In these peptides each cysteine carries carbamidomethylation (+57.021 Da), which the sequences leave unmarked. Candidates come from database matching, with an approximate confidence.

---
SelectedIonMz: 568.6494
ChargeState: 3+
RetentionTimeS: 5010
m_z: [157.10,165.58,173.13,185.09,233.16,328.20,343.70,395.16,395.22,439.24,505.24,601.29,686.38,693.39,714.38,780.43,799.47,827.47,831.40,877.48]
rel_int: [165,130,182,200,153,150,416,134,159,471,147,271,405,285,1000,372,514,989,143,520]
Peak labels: 693.39 -> y6, 780.43 -> y7 +S, 877.48 -> y8 +P, 439.24 -> y8^2, 601.29 -> b5, 714.38 -> b6 +L, 827.47 -> b7 +L, 328.20 -> y3-H2O, 686.38 -> y12-NH3^2, 173.13 -> a2, 799.47 -> a7, 157.10 -> int(PS-CO), 185.09 -> int(PS)
Peptide call: SLDRELLPSFTVQAK
Probability: 90%
Modifications: none; Chemical formula: C76H126N20O24; Monoisotopic mass: 1702.9254 Da; Intensity explained: 81%; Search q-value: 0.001; From protein: Apolipoprotein B-100 (BV898_00099, A0A1W0XEP6); Location: 2075-2089; Taxon: Hypsibius exemplaris; Observed mass: 1702.926 Da; Residues whose order the peaks leave open: S1-E5, F10-K15

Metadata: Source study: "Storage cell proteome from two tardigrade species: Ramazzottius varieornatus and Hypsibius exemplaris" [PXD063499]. Species listed for the study: Ramazzottius varieornatus and Hypsibius exemplaris. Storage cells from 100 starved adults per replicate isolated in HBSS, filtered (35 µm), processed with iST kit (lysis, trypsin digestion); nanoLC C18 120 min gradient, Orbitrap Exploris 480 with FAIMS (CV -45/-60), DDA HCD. Protease for the digest: trypsin. The instrument in this experiment was Orbitrap Exploris 480; ions were fragmented by HCD.